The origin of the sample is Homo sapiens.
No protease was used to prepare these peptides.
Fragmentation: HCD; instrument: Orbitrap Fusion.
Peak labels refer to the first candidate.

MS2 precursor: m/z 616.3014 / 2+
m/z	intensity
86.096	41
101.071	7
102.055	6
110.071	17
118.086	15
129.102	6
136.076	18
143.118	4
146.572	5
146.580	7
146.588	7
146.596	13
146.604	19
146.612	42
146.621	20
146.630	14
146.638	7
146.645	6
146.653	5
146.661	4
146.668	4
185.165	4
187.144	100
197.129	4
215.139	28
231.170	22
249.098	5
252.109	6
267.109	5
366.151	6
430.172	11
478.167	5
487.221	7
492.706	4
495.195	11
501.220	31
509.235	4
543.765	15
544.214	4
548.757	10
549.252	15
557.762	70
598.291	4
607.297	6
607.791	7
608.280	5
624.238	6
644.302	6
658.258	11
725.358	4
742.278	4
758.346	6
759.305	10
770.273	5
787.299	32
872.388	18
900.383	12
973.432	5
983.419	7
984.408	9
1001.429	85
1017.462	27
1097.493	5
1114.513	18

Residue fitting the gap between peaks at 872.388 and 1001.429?
The spacing comes out at 129.041. That corresponds to glutamate (E), residue mass 129.043.

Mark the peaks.
imm. L/I = 86.096 | imm. E = 102.055 | imm. H = 110.071 | y1 = 118.086 | imm. Y = 136.076 | a2 = 187.144 | b2-H2O = 197.129 | b2 = 215.139 | y2 = 231.170 | internal EH-H2O = 249.098 | internal HN = 252.109 | internal EH = 267.109 | internal HNN = 366.151 | internal YEH = 430.172 | b8-NH3++ = 492.706 | internal EHNN = 495.195 | b8++ = 501.220 | y8++ = 509.235 | internal YEHN = 544.214 | b9-H2O++ = 548.757 | b9-NH3++ = 549.252 | b9++ = 557.762 | precursor-H2O++ = 607.297 | precursor-NH3++ = 607.791 | b5 = 644.302 | y6 = 725.358 | b6 = 758.346 | b7 = 872.388 | a8 = 973.432 | b8-H2O = 983.419 | b8-NH3 = 984.408 | b8 = 1001.429 | y8 = 1017.462 | b9-NH3 = 1097.493 | b9 = 1114.513

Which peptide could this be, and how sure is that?
TLYEHNNELV, almost certain, 99%